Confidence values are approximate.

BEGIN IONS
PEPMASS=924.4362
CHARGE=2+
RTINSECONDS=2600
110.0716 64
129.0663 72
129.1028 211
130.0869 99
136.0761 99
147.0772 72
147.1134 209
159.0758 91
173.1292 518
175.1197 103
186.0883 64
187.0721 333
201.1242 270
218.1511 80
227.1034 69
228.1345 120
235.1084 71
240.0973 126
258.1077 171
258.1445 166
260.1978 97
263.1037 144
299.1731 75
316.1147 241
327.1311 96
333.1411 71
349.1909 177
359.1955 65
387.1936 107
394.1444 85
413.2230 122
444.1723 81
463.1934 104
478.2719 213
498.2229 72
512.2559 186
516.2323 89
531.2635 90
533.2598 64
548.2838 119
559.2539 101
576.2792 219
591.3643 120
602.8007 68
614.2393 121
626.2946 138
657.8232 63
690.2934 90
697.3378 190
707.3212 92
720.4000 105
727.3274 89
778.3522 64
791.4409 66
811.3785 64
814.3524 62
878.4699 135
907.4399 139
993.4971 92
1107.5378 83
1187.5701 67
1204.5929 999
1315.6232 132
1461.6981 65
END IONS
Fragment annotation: 147.1134 y1+ +K | 260.1978 y2+ +L | 478.2719 y4+ +SM | 720.4000 y6+ +EI | 791.4409 y7+ +A | 878.4699 y8+ +S | 993.4971 y9+ +D | 1107.5378 y10+ +N | 1204.5929 y11+ +P | 602.8007 y11++ | 1461.6981 y13+ +EQ | 201.1242 b2+ +SI | 258.1445 b3+ +G | 387.1936 b4+ +E | 516.2323 b5+ +E | 129.1028 y1-H2O+ | 130.0869 y1-NH3+ | 1187.5701 y11-NH3+ | 1315.6232 y12-NH3+ | 657.8232 y12-H2O++ | 498.2229 b5-H2O+ | 173.1292 a2+ | 359.1955 a4+ | 159.0758 internal-SA | 187.0721 internal-GE | 240.0973 internal-EQ-H2O | 258.1077 internal-EQ | 316.1147 internal-GEE | 327.1311 internal-PND | 444.1723 internal-GEEQ
Candidate: SIGEEQPNDSAEISMLK - 99%
Modified residues: none
Explained intensity: 59%
Cleavages seen: 13 of 16
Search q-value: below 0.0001
Residues the ladder does not order: S1-I2, E12-I13, S14-M15

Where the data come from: Protein digestion was performed with trypsin. The method of fragmentation was HCD.